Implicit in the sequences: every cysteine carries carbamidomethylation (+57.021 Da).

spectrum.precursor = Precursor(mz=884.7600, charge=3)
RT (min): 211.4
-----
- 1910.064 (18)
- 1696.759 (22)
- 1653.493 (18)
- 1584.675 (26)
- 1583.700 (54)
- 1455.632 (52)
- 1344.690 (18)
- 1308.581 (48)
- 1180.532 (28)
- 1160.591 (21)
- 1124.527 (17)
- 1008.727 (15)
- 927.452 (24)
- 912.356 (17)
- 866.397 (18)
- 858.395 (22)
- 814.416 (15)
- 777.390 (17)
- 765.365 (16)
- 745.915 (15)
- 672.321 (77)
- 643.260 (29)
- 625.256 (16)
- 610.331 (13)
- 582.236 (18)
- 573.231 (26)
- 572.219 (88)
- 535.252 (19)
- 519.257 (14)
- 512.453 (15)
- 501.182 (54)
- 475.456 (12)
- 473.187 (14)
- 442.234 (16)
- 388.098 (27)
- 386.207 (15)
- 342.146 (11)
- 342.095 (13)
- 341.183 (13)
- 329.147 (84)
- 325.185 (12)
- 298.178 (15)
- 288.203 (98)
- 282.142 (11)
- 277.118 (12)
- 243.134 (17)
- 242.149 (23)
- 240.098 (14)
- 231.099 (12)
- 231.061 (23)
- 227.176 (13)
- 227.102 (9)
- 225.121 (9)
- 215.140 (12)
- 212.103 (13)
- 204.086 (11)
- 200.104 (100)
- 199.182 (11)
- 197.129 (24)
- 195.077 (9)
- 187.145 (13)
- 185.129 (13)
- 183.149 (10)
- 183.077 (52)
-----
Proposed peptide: AQELQQTGVLGAFESSFWHMQEK as its M+1 isotope [fairly high, 90%]
Explained intensity: 38%
Bonds covered: 11 of 22
Protein: Laminin subunit beta-2 (LAMB2, P55268)
Species: Homo sapiens
Precursor neutral mass: 2651.258 Da (M+1 peak)
Stretches of unproven order: A1-Q2, Q5-V9, G11-A12, E14-F17, Q21-K23
Matched peaks: 535.25 (y_4), 672.32 (y_5), 858.40 (y_6), 1308.58 (y_10), 1455.63 (y_11), 1583.70 (y_13), 1696.76 (y_14), 200.10 (b_2), 329.15 (b_3), 442.23 (b_4), 1124.53 (b_20^2), 386.21 (y_3-H2O), 183.08 (b_2-NH3), 242.15 (LGA internal)

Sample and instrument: The sample was sourced from Homo sapiens. Peptides were produced with trypsin as the protease. Peptides were fragmented with HCD.